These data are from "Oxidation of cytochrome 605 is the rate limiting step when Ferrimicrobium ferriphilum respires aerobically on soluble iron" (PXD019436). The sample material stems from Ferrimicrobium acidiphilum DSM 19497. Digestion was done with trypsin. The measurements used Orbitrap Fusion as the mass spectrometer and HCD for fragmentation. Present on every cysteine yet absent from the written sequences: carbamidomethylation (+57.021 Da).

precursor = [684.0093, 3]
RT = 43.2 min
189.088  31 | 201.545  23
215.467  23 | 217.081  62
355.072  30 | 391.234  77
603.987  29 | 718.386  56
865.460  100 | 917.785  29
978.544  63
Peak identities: y3 +PFK 391.23, y6 +QAQ 718.39, y7 +F 865.46, y8 +L 978.54, b2 +SE 217.08, a2 189.09
Best match: SELGIDEAEQLFQAQPFK
Reliability: 90%
Modifications: none | Calculated monoisotopic mass: 2049.0055 Da | Bonds covered: 5 of 17 | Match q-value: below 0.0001 | Protein: Threonine--tRNA ligase (thrZ, A0A0D8FXE8) | Neutral mass: 2049.006 Da